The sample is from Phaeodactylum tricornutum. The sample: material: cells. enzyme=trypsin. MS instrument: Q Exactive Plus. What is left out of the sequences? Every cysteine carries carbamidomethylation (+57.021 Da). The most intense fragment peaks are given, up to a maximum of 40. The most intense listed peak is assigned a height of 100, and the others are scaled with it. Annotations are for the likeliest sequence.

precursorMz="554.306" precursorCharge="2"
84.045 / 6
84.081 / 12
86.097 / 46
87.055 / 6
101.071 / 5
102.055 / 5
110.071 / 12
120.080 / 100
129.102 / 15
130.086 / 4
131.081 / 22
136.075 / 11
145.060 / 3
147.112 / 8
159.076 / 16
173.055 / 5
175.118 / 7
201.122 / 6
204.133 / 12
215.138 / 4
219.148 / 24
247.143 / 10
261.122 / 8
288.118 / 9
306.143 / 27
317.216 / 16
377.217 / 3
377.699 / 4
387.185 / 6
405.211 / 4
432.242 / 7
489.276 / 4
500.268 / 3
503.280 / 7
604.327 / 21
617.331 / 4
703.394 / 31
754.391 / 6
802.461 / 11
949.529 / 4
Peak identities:
ion	m/z
y1 +K	147.112
y2 +G	204.133
y3 +L	317.216
y4 +D	432.242
y5 +A	503.280
y6 +T	604.327
y7 +V	703.394
y8 +V	802.461
y9 +F	949.529
b2 +SA	159.076
b3 +F	306.143
b4 +V	405.211
y1-H2O	129.102
y1-NH3	130.086
a2	131.081
a4	377.217
internal VT	201.122
internal FV-CO	219.148
internal FV	247.143
internal TAD	288.118
internal VTAD	387.185
immonium K-NH3	84.081
immonium L/I	86.097
immonium F	120.080
What it could be:
* SAFVVTADLGK | 0.99
Modifications: none
Molecular formula: C50H82N12O16
Calculated mass: 1106.5972 Da
Species: Phaeodactylum tricornutum
Order not shown by the fragments: S1-A2